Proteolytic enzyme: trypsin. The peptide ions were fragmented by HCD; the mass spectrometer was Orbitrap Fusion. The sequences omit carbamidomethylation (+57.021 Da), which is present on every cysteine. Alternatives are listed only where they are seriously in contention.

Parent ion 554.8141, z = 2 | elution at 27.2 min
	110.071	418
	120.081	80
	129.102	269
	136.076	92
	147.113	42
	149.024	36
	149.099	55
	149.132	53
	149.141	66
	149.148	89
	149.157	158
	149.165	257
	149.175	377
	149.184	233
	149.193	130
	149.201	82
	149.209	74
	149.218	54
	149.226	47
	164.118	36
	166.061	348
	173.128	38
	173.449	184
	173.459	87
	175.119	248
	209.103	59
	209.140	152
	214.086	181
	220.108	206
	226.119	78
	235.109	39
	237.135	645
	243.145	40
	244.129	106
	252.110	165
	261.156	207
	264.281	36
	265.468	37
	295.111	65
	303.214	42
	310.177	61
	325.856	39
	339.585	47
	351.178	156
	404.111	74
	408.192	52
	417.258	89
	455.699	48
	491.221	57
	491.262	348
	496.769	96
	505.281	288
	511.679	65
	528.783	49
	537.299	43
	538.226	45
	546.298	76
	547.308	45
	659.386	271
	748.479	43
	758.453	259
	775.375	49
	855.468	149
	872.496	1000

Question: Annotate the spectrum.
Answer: y1 +R at 175.119, y2 +K at 303.214, y3 +N at 417.258, y4 +E at 546.298, y5 +L at 659.386, y6 +V at 758.453, y7 +N at 872.496, y8^2+ +H at 505.281, b2 +VH at 237.135, b3 +N at 351.178, y7-NH3 at 855.468, y8-NH3^2+ at 496.769, a2 at 209.140, internal NK at 243.145, internal HN at 252.110, immonium H at 110.071

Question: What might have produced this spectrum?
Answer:
1. VHNVLENKR (confidence 0.99)

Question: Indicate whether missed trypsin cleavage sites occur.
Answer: Yes, 1; the enzyme did not cut after K8.

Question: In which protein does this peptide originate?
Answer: Dihydropteroate synthase (folP, D5RF44), residues 254 to 262.

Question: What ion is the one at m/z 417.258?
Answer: Ion y3 is the peak at m/z 417.258: the last 3 residues (NKR), charge 1+.